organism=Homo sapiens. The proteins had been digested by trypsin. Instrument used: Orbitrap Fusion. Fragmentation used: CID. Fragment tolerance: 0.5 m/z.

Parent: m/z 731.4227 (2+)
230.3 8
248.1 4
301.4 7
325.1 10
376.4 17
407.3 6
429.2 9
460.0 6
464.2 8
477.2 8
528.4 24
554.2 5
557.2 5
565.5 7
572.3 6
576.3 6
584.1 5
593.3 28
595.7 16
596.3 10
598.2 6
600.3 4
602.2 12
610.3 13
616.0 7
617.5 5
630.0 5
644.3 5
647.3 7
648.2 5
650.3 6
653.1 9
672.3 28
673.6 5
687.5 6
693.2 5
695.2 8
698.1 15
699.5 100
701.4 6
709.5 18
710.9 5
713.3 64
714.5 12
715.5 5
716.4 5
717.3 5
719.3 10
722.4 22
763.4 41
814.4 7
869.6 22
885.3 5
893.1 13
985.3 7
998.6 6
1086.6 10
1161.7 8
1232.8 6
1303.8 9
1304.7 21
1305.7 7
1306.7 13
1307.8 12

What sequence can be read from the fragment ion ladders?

Neutral mass 1460.831 Da (precursor m/z 731.4227, 2+).

Take water plus a proton (19.018) as the start and read the y series from the C-terminus:
y1 376.4: +357.4 = K(+229.16)
y3 602.2: +225.8 = a mass that would fit E + P, or L/I + L/I
y4 699.5: +97.3 = P
y 869.6: +170.1 = a mass that would fit A + V, or G + L/I
y 998.6: +129.0 = E
y 1161.7: +163.1 = Y
From the final y ion to the whole peptide (MH+): 300.1 = A with the terminal +229.16

b series, read from the N-terminus, starting from a proton (1.007):
b1 301.4: +300.4 = A with the terminal +229.16
b2 464.2: +162.8 = Y
b3 593.3: +129.1 = E
b 763.4: +170.1 = a mass that would fit A + V, or G + L/I
b 1086.6: +323.2 = a mass that would fit C(+57.02) + Y, or H + W
What remains between the final b ion and the whole peptide (MH+, less water)? 357.2 = K(+229.16)

Putting the steps together: [+229.1629]-AYE{170.1}P{225.8}K[+229.1629]. This is not a full sequence.

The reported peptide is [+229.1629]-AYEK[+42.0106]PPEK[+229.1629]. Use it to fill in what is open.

The gap of 170.1 is K[+42.0106], calculated 170.106.
The gap of 225.8 is PE, calculated 226.095.
Peptide mass: 1460.828 Da (calculated).

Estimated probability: 99%
Explained peaks: 376.4: y1; 602.2: y3; 699.5: y4; 869.6: y5; 998.6: y6; 1161.7: y7; 301.4: b1; 464.2: b2; 593.3: b3; 763.4: b4; 1086.6: b7; 565.5: a3; 722.4: parent-H2O++